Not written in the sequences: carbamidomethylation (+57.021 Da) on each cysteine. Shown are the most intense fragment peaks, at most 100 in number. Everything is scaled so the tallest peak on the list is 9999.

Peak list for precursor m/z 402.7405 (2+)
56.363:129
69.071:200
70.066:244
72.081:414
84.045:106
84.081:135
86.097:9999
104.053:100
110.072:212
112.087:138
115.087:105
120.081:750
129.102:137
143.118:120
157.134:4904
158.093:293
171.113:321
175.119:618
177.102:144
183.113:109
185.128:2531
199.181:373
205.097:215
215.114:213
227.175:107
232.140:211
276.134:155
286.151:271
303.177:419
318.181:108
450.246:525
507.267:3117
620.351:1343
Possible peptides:
1. ALIGFAGR [confident]
PTMs: none
Calculated monoisotopic mass: 803.4654 Da
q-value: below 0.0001
Protein match: Acetyl-coenzyme A carboxylase carboxyl transferase subunit beta (accD, B6EIW7)
Measured neutral mass: 803.466 Da
Fragment annotation: 86.097 immonium L/I | 157.134 a2 | 507.267 y5 | 185.128 b2 | 620.351 y6 | 120.081 immonium F | 175.119 y1 | 450.246 y4 | 303.177 y3 | 199.181 int LI-CO | 171.113 int IG | 158.093 y1-NH3 | 286.151 y3-NH3 | 205.097 int GF | 215.114 y2-NH3 | 232.140 y2 | 276.134 int GFA | 177.102 int GF-CO | 112.087 immonium R-NH3 | 143.118 int IG-CO | 318.181 int IGF | 227.175 int LI

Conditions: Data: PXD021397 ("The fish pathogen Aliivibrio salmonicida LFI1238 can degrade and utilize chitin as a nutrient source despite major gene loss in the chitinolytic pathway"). Sample species: Aliivibrio salmonicida LFI1238. Conditions of this sample: strain: LFI1238; medium: minimal medium with 1% beta-chitin as sole carbon source; time: mid-exponential phase. Proteolytic enzyme: trypsin. Acquired on Q Exactive with HCD.